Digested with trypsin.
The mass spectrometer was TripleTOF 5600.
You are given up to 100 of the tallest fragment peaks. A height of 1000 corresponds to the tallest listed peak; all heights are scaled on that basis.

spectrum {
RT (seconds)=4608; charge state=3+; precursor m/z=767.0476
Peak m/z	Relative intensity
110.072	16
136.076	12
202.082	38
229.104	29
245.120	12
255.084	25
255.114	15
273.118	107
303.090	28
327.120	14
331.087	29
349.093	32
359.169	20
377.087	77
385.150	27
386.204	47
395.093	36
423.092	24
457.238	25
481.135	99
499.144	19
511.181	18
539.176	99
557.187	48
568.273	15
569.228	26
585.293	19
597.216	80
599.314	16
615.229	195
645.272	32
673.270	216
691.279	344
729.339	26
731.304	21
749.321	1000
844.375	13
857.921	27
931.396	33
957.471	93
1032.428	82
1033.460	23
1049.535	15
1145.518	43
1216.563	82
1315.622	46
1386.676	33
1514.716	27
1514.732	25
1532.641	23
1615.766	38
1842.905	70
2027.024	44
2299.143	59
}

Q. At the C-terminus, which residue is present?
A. Arginine (R)

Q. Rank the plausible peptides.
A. NSALAGAVTGAAVALTSDNSSHER
Assignment confidence: almost certain, 99%

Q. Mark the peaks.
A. 729.34 y6 | 931.40 y8 | 1032.43 y9 | 1145.52 y10 | 1216.56 y11 | 1315.62 y12 | 1386.68 y13 | 1514.72 y15 | 1615.77 y16 | 857.92 y17^2 | 1842.91 y19 | 957.47 y20^2 | 2027.02 y21 | 1049.54 y22^2 | 202.08 b2 | 273.12 b3 | 386.20 b4 | 457.24 b5 | 585.29 b7 | 255.11 b3-H2O | 568.27 b7-NH3 | 245.12 a3 | 110.07 imm(H)